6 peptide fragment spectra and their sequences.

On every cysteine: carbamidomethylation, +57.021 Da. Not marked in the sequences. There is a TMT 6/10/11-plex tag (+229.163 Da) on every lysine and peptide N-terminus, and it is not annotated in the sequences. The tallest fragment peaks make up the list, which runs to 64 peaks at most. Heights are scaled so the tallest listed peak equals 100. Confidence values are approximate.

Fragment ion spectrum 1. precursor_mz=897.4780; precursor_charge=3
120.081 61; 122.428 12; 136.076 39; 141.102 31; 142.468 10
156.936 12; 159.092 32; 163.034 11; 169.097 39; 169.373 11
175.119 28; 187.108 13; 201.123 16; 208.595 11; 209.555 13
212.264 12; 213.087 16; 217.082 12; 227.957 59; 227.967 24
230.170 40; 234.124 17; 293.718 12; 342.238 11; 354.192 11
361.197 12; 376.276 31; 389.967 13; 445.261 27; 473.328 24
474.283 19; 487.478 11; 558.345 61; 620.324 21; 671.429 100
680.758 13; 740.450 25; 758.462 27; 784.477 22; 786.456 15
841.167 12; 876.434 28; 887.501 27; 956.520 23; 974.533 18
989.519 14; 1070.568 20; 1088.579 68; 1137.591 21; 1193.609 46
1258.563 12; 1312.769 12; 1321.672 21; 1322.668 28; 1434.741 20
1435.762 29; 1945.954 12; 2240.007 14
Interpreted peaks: y1+ at 175.119 | y2+ at 361.197 | y3+ at 474.283 | y6+ at 876.434 | y7+ at 989.519 | y9+ at 1193.609 | y10+ at 1321.672 | y11+ at 1434.741 | b3+ at 445.261 | b4+ at 558.345 | b5+ at 671.429 | b6+ at 758.462 | b7+ at 887.501 | b8+ at 974.533 | b9+ at 1088.579 | b6-H2O+ at 740.450 | b8-H2O+ at 956.520 | b9-H2O+ at 1070.568 | int PA-CO at 141.102 | int PA at 169.097 | int IS at 201.123 | int SE at 217.082 | imm(F) at 120.081 | imm(W) at 159.092 | whole tag at 230.170 | y10+ isotope at 1322.668
Leading candidate: GGTLISESNPALQGFISWELWR
Probability correct: 0.99
Theoretical neutral mass: 2689.4067 Da | Precursor error: +2.0 ppm | Observed mass: 2689.412 Da

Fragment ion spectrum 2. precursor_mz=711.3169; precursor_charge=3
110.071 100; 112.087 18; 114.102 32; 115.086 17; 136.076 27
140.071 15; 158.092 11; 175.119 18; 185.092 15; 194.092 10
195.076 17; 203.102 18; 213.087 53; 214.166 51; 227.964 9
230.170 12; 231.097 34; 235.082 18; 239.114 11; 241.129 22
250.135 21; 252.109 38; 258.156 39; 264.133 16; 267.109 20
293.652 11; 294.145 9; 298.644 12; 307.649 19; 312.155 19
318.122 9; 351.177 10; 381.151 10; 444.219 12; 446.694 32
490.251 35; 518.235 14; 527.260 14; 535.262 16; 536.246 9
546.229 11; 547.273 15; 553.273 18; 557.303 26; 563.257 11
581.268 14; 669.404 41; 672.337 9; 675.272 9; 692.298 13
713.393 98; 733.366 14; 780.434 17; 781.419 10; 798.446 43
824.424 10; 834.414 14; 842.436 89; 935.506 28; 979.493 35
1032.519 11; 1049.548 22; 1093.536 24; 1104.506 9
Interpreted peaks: y1+ at 175.119 | y6+ at 733.366 | y7+ at 834.414 | b2+ at 527.260 | b2++ at 264.133 | b3++ at 307.649 | b5++ at 446.694 | y1-NH3+ at 158.092 | y2-NH3+ at 318.122 | b3-H2O++ at 298.644 | imm(H) at 110.071 | imm(R-NH3) at 112.087 | imm(Y) at 136.076 | whole tag at 230.170
Leading candidate: CHSYDYNETGELVCR
Probability correct: 0.90
Theoretical neutral mass: 2130.9302 Da | Precursor error: -0.6 ppm | Organism: Drosophila melanogaster | Observed mass: 2130.929 Da

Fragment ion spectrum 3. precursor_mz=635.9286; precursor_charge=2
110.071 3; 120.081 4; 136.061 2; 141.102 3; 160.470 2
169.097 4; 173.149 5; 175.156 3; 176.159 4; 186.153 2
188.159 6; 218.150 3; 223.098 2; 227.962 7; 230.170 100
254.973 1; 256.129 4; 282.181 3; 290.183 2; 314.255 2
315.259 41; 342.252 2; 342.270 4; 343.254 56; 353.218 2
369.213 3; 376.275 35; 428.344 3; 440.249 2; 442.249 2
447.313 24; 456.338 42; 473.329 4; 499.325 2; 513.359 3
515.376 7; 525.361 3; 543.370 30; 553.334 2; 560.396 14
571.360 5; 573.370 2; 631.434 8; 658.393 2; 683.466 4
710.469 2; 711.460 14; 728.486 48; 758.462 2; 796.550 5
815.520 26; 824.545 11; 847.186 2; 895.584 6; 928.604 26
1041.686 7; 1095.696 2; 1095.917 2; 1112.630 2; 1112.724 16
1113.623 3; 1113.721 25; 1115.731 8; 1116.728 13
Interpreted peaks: y1+ at 376.275 | y2+ at 447.313 | y3+ at 560.396 | y4+ at 631.434 | y5+ at 728.486 | y6+ at 815.520 | y7+ at 928.604 | b1+ at 343.254 | b2+ at 456.338 | b3+ at 543.370 | b5+ at 711.460 | b6+ at 824.545 | b7+ at 895.584 | b3-H2O+ at 525.361 | a1+ at 315.259 | a2+ at 428.344 | a3+ at 515.376 | a5+ at 683.466 | a6+ at 796.550 | int PA-CO at 141.102 | int PA at 169.097 | int SPA at 256.129 | int PAL at 282.181 | int PALA at 353.218 | int LSPA at 369.213 | whole tag at 230.170
Leading candidate: ILSPALAK
Probability correct: 0.99
Theoretical neutral mass: 1269.8426 Da | Precursor error: +0.0 ppm | Organism: Drosophila melanogaster | Observed mass: 1269.843 Da

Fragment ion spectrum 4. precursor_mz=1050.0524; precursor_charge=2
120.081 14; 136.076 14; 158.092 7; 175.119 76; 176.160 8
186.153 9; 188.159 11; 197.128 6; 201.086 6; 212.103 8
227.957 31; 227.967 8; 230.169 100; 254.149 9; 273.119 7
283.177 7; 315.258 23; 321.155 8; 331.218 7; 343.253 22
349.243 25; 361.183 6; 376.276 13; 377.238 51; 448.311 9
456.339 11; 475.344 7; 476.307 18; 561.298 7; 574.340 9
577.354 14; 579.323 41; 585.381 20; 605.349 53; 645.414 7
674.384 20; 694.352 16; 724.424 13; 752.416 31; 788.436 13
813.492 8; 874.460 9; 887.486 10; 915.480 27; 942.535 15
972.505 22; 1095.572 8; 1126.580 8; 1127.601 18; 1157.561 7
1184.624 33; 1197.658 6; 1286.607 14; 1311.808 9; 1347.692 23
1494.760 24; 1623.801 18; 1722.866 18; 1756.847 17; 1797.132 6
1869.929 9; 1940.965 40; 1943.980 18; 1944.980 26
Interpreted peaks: y1+ at 175.119 | y3+ at 361.183 | y5+ at 561.298 | y6+ at 674.384 | y8+ at 874.460 | y11+ at 1127.601 | y12+ at 1184.624 | y13+ at 1347.692 | y14+ at 1494.760 | y15+ at 1623.801 | y16+ at 1722.866 | b1+ at 377.238 | b2+ at 476.307 | b3+ at 605.349 | b4+ at 752.416 | b5+ at 915.480 | b6+ at 972.505 | b8+ at 1126.580 | y1-NH3+ at 158.092 | y2-NH3+ at 273.119 | a1+ at 349.243 | a2+ at 448.311 | a3+ at 577.354 | a4+ at 724.424 | a5+ at 887.486 | int AE at 201.086 | int GPG at 212.103 | int PGV at 254.149 | imm(F) at 120.081 | imm(Y) at 136.076 | whole tag at 230.169
Leading candidate: FVEFYGPGVAELSIADR
Probability correct: 0.99
Theoretical neutral mass: 2098.0938 Da | Precursor error: -1.7 ppm | Observed mass: 2098.090 Da

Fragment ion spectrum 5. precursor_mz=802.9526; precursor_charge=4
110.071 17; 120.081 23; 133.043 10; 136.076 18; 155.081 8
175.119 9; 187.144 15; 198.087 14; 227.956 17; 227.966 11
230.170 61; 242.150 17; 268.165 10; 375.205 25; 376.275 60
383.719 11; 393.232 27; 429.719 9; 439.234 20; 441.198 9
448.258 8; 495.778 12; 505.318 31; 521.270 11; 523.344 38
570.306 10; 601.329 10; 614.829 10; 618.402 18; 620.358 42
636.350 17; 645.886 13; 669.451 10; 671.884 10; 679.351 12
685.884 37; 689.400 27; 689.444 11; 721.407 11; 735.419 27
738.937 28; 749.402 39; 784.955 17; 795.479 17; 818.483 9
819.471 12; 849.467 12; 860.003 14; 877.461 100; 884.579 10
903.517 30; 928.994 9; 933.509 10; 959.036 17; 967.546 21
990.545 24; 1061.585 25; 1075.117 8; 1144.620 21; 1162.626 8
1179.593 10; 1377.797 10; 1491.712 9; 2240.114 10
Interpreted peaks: y1+ at 376.275 | y2+ at 505.318 | y3+ at 618.402 | y4+ at 689.444 | y5+ at 818.483 | y6+ at 933.509 | y7++ at 645.886 | y8+ at 1377.797 | y8++ at 689.400 | y9++ at 738.937 | y10++ at 795.479 | y11++ at 860.003 | y12++ at 903.517 | y13++ at 967.546 | b1+ at 393.232 | b3+ at 620.358 | b4+ at 749.402 | b5+ at 877.461 | b6+ at 990.545 | b7+ at 1061.585 | b8+ at 1162.626 | y13-NH3++ at 959.036 | b8-H2O+ at 1144.620 | a4+ at 721.407 | a5+ at 849.467 | int QI at 242.150 | imm(Y) at 136.076 | whole tag at 230.170
Leading candidate: YLNEQIATLQSELVSKDEALEK
Probability correct: 0.99
Theoretical neutral mass: 3207.7847 Da | Precursor error: -1.1 ppm | Organism: Drosophila melanogaster | Observed mass: 3207.781 Da

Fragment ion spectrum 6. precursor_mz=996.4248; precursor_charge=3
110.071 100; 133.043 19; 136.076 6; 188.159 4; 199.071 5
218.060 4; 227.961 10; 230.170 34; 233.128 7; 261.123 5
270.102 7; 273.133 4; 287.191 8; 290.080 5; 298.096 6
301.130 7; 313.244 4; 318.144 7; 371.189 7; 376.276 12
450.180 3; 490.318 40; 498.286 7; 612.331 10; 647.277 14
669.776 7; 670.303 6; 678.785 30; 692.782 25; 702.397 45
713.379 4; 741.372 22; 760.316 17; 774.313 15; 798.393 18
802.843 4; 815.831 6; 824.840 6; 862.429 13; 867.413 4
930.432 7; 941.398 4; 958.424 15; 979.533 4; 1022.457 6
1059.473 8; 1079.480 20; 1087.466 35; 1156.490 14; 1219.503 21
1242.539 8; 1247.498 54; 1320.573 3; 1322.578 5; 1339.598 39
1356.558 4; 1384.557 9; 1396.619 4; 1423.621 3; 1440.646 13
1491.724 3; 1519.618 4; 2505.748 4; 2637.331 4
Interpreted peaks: y1+ at 376.276 | y2+ at 490.318 | y4+ at 702.397 | y5+ at 862.429 | y6+ at 1022.457 | y7+ at 1079.480 | y8+ at 1242.539 | y9+ at 1339.598 | y9++ at 670.303 | y10+ at 1440.646 | b1+ at 287.191 | b3+ at 498.286 | b4+ at 612.331 | b5+ at 741.372 | b6+ at 798.393 | b7+ at 958.424 | b8+ at 1087.466 | b9+ at 1247.498 | b10+ at 1384.557 | b10++ at 692.782 | b11++ at 774.313 | b12++ at 824.840 | y9-NH3+ at 1322.578 | y10-NH3+ at 1423.621 | b7-NH3+ at 941.398 | b12-H2O++ at 815.831 | a5+ at 713.379 | a7+ at 930.432 | a8+ at 1059.473 | a9+ at 1219.503 | a10+ at 1356.558 | int GC at 218.060 | int PY-CO at 233.128 | int PY at 261.123 | int CH-CO at 270.102 | int HY-CO at 273.133 | int CE at 290.080 | int CH at 298.096 | int HY at 301.130 | int PYG at 318.144 | imm(H) at 110.071 | imm(C(cam)) at 133.043 | imm(Y) at 136.076 | whole tag at 230.170
Leading candidate: GPNNEGCECHYTPYGCCPDNK
Probability correct: 0.99
Theoretical neutral mass: 2986.2508 Da | Precursor error: +0.6 ppm | Organism: Drosophila melanogaster | Observed mass: 2986.253 Da

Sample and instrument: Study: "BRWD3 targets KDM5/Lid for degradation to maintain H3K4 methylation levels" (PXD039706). The sample was obtained from Drosophila melanogaster. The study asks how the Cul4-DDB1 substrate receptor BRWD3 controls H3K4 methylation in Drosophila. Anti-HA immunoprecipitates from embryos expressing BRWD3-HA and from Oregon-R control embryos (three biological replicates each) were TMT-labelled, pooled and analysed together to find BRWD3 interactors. Experimental condition: material: embryos; time: 18-24 h after egg laying; extract: anti-HA immunoprecipitation; mixed conditions: BRWD3-HA IP and Oregon-R control IP, 3 replicates each. Proteolytic enzyme: trypsin. Spectra were recorded on Orbitrap Fusion using HCD fragmentation.